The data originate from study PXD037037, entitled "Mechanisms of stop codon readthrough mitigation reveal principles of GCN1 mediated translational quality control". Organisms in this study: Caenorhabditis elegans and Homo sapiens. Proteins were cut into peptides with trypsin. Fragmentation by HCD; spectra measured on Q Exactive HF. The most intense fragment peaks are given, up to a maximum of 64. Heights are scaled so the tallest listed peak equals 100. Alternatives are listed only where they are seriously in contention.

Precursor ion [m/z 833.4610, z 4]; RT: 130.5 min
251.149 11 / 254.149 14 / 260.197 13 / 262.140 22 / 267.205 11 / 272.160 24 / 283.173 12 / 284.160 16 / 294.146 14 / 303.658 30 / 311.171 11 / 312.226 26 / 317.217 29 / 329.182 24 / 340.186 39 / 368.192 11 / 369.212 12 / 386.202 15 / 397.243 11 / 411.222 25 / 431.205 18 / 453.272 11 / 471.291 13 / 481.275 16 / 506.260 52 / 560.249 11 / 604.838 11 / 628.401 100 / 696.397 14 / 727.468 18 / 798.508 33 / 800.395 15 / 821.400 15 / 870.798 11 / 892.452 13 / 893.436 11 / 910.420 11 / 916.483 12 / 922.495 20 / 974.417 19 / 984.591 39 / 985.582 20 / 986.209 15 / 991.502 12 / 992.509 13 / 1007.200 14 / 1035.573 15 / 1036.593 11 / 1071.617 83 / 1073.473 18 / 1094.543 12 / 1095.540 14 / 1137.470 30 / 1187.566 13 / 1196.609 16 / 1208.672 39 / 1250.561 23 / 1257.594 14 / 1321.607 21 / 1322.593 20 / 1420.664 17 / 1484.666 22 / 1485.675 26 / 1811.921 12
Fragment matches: y2 = 260.197, y3 = 317.217, y6 = 628.401, y7 = 727.468, y8 = 798.508, y9 = 984.591, y10 = 1071.617, y11 = 1208.672, y11++ = 604.838, y27+++ = 1007.200, b3 = 312.226, int(TLG-H2O) = 254.149, int(TLG) = 272.160, int(PIE) = 340.186, int(AVPT) = 369.212, int(PIEA) = 411.222, int(LPIE) = 453.272
Candidates:
* VVLPIEAPIRMM(+15.99)ITSQDVLHSWAVPTLGLK, probability 0.45
* VVLPIEAPIRM(+15.99)MITSQDVLHSWAVPTLGLK, probability 0.45
The fragments leave the site open.
Source protein: Cytochrome c oxidase subunit 2 (MT-CO2, P00403)
Location: 142-171
Taxon: Homo sapiens